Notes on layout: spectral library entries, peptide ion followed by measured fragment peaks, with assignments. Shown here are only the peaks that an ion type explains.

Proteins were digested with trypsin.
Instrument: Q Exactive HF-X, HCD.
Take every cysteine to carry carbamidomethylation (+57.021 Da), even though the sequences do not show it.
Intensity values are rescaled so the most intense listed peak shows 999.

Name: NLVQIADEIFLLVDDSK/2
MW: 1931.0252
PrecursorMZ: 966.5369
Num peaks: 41
101.073 28 Q immonium
120.083 38 F immonium
147.116 26 y1
200.142 560 a2
211.111 38 b2-NH3
214.159 69 internal QI-CO
228.138 999 b2
234.150 102 y2
242.154 40 internal QI
299.212 67 a3
310.183 79 b3-NH3
313.192 27 internal QIA
327.207 683 b3
341.222 108 internal LVQ
349.178 56 y3
438.239 39 b4-NH3
455.267 217 b4
464.204 236 y4
545.257 43 y5-H2O
551.327 34 b5-NH3
563.274 244 y5
568.355 126 b5
639.390 31 b6
676.361 225 y6
789.440 149 y7
794.425 38 y14-H2O 2+
794.932 59 y14-H2O 2+ 13C
883.476 34 b8
936.516 224 y8
996.551 31 b9
1049.606 66 y9
1050.605 72 y9 13C
1143.614 25 b10
1178.647 81 y10
1293.681 177 y11
1364.714 399 y12
1477.801 195 y13
1588.844 91 y14-NH3
1605.870 137 y14
1704.923 38 y15
1705.932 48 y15 13C
Probability correct: 99%

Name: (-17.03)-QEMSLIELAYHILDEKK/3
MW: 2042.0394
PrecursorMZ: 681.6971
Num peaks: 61
104.055 688 M immonium
110.073 41 H immonium
129.104 324 y1-H2O
130.088 101 y1-NH3
136.078 43 Y immonium
147.115 242 y1
173.131 129 internal SL-CO
191.087 238 internal MS-CO
199.183 133 internal LI-CO
201.072 341 internal MS-H2O
201.126 103 internal SL
213.090 58 a2
215.142 183 internal IE-CO
219.083 142 internal MS
227.178 78 internal LI
241.085 147 b2
243.137 319 internal IE
257.201 35 y2-H2O
275.212 268 y2
314.213 36 internal SLI
332.168 36 internal MSL
344.131 39 a3
356.223 144 internal LIE
372.127 412 b3
372.171 29 internal AYH
386.245 105 y3-H2O
404.256 220 y3
427.263 67 internal IELA
431.166 126 a4
441.150 932 b4-H2O
441.762 100 y7 2+
443.258 53 internal SLIE
459.161 462 b4
477.240 36 internal ELAY
479.269 35 internal HILD
485.257 35 internal LAYH
519.284 120 y4
523.295 90 y8 2+
544.250 44 a5
554.235 369 b5-H2O
558.813 201 y9 2+
572.247 108 b5
606.347 22 y10-H2O 2+
606.839 22 y10-NH3 2+
615.358 343 y10 2+
632.370 176 y5
670.872 282 y11-H2O 2+
679.879 719 y11 2+
685.331 40 b6
727.913 42 y12-NH3 2+
736.421 999 y12 2+
745.457 168 y6
792.965 313 y13 2+
814.378 28 b7
827.472 49 y14-H2O 2+
836.481 379 y14 2+
882.516 260 y7
1045.583 220 y8
1116.622 208 y9
1229.710 116 y10
1358.742 73 y11
Probability correct: 99%

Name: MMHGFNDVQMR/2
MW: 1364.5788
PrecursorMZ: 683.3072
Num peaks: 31
101.073 23 Q immonium
104.055 50 M immonium
110.073 543 H immonium
120.083 17 F immonium
175.122 128 y1
195.091 139 internal HG
228.139 29 internal VQ
235.097 89 a2
263.092 22 b2
269.110 69 internal MH
289.136 19 y2-NH3
306.164 30 y2
326.132 18 internal MHG
342.159 28 internal HGF
382.141 114 b3-H2O
400.153 271 b3
434.228 47 y3
457.173 54 b4
533.295 192 y4
543.258 72 y9-H2O 2+
552.264 999 y9 2+
576.249 25 a5
604.247 32 b5
617.787 72 y10 2+
648.323 44 y5
674.788 45 p-NH3 2+
762.368 134 y6
909.437 189 y7
949.435 18 y8-NH3
966.460 709 y8
1103.521 134 y9
Probability correct: 99%

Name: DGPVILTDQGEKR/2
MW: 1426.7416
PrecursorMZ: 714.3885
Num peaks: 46
155.085 19 internal GP
169.136 186 internal PV-CO
175.122 114 y1
197.131 77 internal PV
242.119 19 a3
252.102 60 b3-H2O
254.154 61 internal GPV
270.112 304 b3
303.218 129 y2
310.218 44 internal PVI
341.187 470 a4
351.171 84 b4-H2O
367.239 50 internal GPVI
369.182 508 b4
417.215 10 y7 2+
423.303 14 internal PVIL
432.264 14 y3
454.273 136 a5
464.256 49 b5-H2O
473.758 32 y8 2+
482.268 309 b5
489.285 57 y4
521.300 13 y9-H2O 2+
530.300 151 y9 2+
567.359 44 a6
577.348 14 b6-H2O
595.354 86 b6
617.345 270 y5
628.362 214 y11 2+
647.863 14 y12-H2O 2+
656.875 200 y12 2+
678.393 16 b7-H2O
696.398 24 b7
705.387 85 p-H2O 2+
732.373 179 y6
811.431 19 b8
815.413 18 y7-H2O
816.402 19 y7-NH3
833.423 551 y7
928.503 35 y8-H2O
929.488 39 y8-NH3
946.508 999 y8
1041.590 17 y9-H2O
1042.560 16 y9-NH3
1059.594 495 y9
1158.660 75 y10
Probability correct: 99%